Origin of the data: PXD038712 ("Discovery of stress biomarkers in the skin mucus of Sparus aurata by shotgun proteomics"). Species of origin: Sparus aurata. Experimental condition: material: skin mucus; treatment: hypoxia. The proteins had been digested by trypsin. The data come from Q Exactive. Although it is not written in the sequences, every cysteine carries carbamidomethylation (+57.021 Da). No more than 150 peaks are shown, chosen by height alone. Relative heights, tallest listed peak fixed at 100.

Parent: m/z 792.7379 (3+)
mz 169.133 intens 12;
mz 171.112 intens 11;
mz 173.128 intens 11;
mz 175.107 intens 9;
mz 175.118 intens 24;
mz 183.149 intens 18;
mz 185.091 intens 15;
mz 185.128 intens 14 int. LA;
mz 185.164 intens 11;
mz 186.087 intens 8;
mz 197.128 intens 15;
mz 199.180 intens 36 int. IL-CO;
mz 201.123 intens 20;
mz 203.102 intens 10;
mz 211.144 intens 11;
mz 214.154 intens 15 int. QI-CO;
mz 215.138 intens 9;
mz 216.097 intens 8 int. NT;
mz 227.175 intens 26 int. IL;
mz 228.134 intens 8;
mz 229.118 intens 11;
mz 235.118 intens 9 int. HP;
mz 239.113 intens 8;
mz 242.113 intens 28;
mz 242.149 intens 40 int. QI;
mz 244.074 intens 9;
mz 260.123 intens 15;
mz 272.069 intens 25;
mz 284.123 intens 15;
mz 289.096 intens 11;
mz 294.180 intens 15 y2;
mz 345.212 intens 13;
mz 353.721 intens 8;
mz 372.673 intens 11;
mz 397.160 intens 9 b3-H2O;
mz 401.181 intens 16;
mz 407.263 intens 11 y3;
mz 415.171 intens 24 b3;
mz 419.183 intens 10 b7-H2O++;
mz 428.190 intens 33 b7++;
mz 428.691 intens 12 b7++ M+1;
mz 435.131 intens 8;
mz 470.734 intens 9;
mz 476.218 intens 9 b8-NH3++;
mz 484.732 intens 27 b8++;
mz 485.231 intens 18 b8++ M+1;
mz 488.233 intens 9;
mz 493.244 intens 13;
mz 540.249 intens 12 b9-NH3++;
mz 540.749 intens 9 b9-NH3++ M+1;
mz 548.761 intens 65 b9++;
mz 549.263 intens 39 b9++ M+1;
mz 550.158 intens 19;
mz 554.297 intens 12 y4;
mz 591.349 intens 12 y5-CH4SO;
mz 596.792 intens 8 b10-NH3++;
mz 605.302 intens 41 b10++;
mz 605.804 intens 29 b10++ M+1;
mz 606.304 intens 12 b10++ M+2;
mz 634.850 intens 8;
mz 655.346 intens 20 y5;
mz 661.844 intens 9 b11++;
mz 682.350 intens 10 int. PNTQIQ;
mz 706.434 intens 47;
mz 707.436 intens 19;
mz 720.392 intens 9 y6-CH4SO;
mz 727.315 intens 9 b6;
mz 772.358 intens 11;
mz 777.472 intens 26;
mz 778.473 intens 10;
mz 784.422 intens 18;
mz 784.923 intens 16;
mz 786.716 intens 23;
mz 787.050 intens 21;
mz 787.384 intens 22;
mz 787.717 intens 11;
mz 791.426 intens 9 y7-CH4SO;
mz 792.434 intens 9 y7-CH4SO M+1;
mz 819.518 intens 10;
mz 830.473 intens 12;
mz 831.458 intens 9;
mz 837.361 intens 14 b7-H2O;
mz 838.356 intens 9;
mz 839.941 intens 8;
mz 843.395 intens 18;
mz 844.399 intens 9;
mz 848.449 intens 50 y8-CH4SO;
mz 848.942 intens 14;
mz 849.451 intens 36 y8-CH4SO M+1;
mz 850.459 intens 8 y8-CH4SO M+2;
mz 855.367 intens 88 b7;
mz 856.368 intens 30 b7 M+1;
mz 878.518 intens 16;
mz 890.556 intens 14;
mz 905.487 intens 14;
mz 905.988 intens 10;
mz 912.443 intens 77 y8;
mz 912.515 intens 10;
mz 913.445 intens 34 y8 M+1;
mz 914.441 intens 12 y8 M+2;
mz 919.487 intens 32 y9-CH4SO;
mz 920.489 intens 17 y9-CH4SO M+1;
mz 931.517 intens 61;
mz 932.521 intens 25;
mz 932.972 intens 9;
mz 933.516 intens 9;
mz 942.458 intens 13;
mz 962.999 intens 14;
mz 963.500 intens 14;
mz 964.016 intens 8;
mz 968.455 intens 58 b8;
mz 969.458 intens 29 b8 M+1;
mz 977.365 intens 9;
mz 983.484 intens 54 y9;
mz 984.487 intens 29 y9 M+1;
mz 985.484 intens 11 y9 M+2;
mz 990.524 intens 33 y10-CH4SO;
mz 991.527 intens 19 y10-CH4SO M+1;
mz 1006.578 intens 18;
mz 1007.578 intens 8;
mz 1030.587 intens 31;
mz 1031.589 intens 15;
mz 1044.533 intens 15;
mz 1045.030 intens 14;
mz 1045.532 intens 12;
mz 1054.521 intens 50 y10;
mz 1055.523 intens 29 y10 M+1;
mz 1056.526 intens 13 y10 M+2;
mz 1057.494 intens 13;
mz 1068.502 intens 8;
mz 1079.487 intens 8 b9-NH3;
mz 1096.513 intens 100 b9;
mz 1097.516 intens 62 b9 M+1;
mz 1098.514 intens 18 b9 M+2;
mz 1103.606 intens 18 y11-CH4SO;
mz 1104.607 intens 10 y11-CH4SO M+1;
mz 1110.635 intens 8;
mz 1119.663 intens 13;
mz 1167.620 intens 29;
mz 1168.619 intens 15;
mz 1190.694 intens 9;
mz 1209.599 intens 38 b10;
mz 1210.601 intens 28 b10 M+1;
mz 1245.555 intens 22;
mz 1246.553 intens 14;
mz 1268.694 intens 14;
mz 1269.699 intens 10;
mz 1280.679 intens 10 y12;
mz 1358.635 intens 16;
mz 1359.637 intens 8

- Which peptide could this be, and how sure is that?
  NYHPNTQIQILAAGAETM[Oxidation]LFK [0.99]